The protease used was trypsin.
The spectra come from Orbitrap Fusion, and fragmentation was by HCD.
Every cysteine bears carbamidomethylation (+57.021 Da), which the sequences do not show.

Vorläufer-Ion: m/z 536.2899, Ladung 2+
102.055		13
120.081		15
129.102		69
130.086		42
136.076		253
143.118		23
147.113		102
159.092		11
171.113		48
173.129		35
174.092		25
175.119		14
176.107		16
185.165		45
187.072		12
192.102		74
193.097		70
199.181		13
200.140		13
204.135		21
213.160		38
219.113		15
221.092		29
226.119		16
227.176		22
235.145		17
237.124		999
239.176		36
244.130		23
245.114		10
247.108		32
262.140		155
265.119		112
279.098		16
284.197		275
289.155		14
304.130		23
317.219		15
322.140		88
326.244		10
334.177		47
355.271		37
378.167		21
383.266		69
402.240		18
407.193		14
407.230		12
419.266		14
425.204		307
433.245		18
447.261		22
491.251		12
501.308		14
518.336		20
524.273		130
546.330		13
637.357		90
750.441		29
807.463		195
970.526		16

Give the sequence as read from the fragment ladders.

At charge 2+, a precursor m/z of 536.2899 gives a neutral mass of 1070.565 Da.

y-ion series, C-terminus onward, starting at 19.018 (water plus a proton):
y1 147.113: +128.095 = K
y2 262.140: +115.027 = D
y3 425.204: +163.064 = Y
y4 524.273: +99.069 = V
y5 637.357: +113.084 = L/I
y6 750.441: +113.084 = L/I
y7 807.463: +57.022 = G
y8 970.526: +163.063 = Y
Whole peptide (MH+) minus the last y ion: 101.05 = T

b fragments, read from the N-terminus, starting with one proton (1.007):
b2 265.119: +264.112 = maybe T + Y; order not shown
b3 322.140: +57.021 = G

Result: TYGLLVYDK, 1070.565 Da (calculated). The masses do not tell L from I, so that choice is not read from the ladders.

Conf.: 99%
Fragment assignments:
| m/z | ion |
|---|---|
| 147.113 | y1 |
| 262.140 | y2 |
| 425.204 | y3 |
| 524.273 | y4 |
| 637.357 | y5 |
| 750.441 | y6 |
| 807.463 | y7 |
| 970.526 | y8 |
| 265.119 | b2 |
| 322.140 | b3 |
| 129.102 | y1-H2O |
| 130.086 | y1-NH3 |
| 244.130 | y2-H2O |
| 245.114 | y2-NH3 |
| 407.193 | y3-H2O |
| 247.108 | b2-H2O |
| 304.130 | b3-H2O |
| 237.124 | a2 |
| 143.118 | internal GL-CO |
| 171.113 | internal GL |
| 185.165 | internal LV-CO |
| 193.097 | internal YG-CO |
| 199.181 | internal LL-CO |
| 213.160 | internal LV |
| 221.092 | internal YG |
| 227.176 | internal LL |
| 279.098 | internal YD |
| 284.197 | internal GLL |
| 326.244 | internal LLV |
| 334.177 | internal YGL |
| 378.167 | internal VYD |
| 383.266 | internal GLLV |
| 447.261 | internal YGLL |
| 491.251 | internal LVYD |
| 136.076 | immonium Y |